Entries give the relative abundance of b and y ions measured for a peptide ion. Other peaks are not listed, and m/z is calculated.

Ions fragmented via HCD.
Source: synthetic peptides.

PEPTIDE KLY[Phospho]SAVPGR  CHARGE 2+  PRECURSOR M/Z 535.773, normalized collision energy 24
175.119 ; intensité 4 (y1+)
232.140 ; intensité 2 (y2+)
242.186 ; intensité 6 (b2+)
329.193 ; intensité 100 (y3+)
428.262 ; intensité 8 (y4+)
471.726 ; intensité 15 (y8++)
485.216 ; intensité 5 (b3+)
499.299 ; intensité 4 (y5+)
572.248 ; intensité 2 (b4+)
586.331 ; intensité 9 (y6+)
643.285 ; intensité 7 (b5+)
742.354 ; intensité 70 (b6+)
829.360 ; intensité 26 (y7+)
896.428 ; intensité 2 (b8+)
942.444 ; intensité 28 (y8+)

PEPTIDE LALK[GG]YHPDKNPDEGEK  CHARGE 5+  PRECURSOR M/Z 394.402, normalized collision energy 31
147.113 ; intensité 41 (y1+)
185.128 ; intensité 35 (b2+)
276.155 ; intensité 7 (y2+)
333.177 ; intensité 37 (y3+)
337.653 ; intensité 56 (y6++)
376.844 ; intensité 30 (y10+++)
394.221 ; intensité 10 (b9+++)
394.675 ; intensité 3 (y7++)
422.530 ; intensité 4 (y11+++)
458.722 ; intensité 9 (y8++)
462.219 ; intensité 67 (y4+)
476.885 ; intensité 6 (y12+++)
516.236 ; intensité 12 (y9++)
557.597 ; intensité 9 (y13+++)
564.762 ; intensité 71 (y10++)
577.246 ; intensité 29 (y5+)
595.292 ; intensité 5 (y14+++)
633.291 ; intensité 23 (y11++)
674.299 ; intensité 100 (y6+)
714.823 ; intensité 22 (y12++)
788.342 ; intensité 26 (y7+)
916.437 ; intensité 9 (y8+)
1031.464 ; intensité 5 (y9+)
1128.517 ; intensité 27 (y10+)

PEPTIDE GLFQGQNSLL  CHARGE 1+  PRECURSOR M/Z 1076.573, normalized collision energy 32
171.113 ; intensité 31 (b2+)
245.186 ; intensité 14 (y2+)
318.181 ; intensité 100 (b3+)
446.240 ; intensité 62 (b4+)
503.261 ; intensité 59 (b5+)
631.320 ; intensité 45 (b6+)
745.363 ; intensité 14 (b7+)
759.400 ; intensité 10 (y7+)
832.395 ; intensité 34 (b8+)
906.468 ; intensité 10 (y8+)
945.479 ; intensité 14 (b9+)